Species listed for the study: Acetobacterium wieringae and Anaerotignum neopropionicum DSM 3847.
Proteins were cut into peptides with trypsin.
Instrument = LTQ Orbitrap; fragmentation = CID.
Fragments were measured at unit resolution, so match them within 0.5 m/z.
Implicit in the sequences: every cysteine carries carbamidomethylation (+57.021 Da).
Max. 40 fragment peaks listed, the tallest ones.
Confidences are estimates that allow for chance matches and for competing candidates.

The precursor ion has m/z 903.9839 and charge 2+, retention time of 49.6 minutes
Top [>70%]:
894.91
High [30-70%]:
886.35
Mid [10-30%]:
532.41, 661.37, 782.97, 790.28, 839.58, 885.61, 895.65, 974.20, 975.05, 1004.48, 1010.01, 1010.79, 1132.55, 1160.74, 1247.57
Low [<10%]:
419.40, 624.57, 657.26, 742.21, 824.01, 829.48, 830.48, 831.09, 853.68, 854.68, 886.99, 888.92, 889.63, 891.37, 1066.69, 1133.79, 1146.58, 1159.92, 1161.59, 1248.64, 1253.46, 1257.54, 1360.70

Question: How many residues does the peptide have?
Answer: 16 residues in total.

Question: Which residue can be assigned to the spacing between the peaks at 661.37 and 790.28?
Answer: The gap amounts to 128.91; the matching residue is glutamate (E) at residue mass 129.04.

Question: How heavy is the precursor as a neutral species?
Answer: That works out to 1805.953 Da: (m/z − 1.00728) × 2.

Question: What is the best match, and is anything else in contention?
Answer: ELGFLDKTIEELSGQK - 0.99

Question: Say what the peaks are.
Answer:
  532.41 y5+
  661.37 y6+
  790.28 y7+
  1004.48 y9+
  1132.55 y10+
  1247.57 y11+
  624.57 y11++
  1360.70 y12+
  782.97 y14++
  839.58 y15++
  1146.58 b10+
  830.48 y15-H2O++
  657.26 b6-H2O+
  1257.54 b11-H2O+
  886.35 b8-H2O+ or y8-NH3+
  894.91 prec-H2O++
  1248.64 y11+ iso1

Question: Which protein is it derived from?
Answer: Carbamoyl phosphate synthase large chain (carB, A0ABY6HHP3, Acetobacterium wieringae), residues 487 to 502.

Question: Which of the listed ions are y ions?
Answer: y5, y6, y7, y9, y10, y11, y12, y14 and y15.

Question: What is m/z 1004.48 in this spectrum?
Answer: m/z 1004.48 = y9+; the last 9 residues (TIEELSGQK), charge 1+.

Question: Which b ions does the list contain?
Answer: b10.